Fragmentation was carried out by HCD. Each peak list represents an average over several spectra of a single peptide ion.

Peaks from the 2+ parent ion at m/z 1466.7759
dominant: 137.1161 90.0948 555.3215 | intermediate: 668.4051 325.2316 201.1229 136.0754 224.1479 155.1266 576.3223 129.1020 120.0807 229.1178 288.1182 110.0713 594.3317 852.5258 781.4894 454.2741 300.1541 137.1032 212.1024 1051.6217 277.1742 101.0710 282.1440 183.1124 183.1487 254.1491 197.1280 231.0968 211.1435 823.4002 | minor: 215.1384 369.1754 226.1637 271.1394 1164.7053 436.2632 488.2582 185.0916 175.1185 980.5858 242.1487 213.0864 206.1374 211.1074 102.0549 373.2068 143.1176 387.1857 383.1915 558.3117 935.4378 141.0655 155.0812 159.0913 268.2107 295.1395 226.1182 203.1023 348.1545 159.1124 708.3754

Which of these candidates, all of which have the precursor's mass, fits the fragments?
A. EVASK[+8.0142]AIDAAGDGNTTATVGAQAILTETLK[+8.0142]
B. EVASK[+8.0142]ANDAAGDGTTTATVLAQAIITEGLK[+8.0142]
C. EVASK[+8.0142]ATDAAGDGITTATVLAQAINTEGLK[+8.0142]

B fits best.

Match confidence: almost certain
Interpreted peaks: 101.07 [immonium Q]; 102.05 [a1]; 137.12 [y1-18]; 155.13 [y1]; 185.09 [internal TT-18]; 197.13 [internal IT-18]; 201.12 [a2]; 203.10 [internal TT]; 206.14 [internal SK[+8.0142]-18]; 211.11 [b2-18]; 213.09 [internal TE-18]; 215.14 [internal IT]; 224.15 [internal SK[+8.0142]]; 229.12 [b2]; 231.10 [internal TE]; 268.21 [y2]; 271.14 [internal AQA]; 282.14 [b3-18]; 288.12 [internal TEG]; 300.15 [b3]; 325.23 [y3]; 369.18 [b4-18]; 373.21 [internal TATV]; 387.19 [b4]; 436.26 [y4-18]; 454.27 [y4]; 555.32 [y5]; 576.32 [b6-18]; 594.33 [b6]; 668.41 [y6]; 708.38 [b7]; 781.49 [y7]; 823.40 [b8]; 852.53 [y8]; 980.59 [y9]; 1051.62 [y10]; 1164.71 [y11]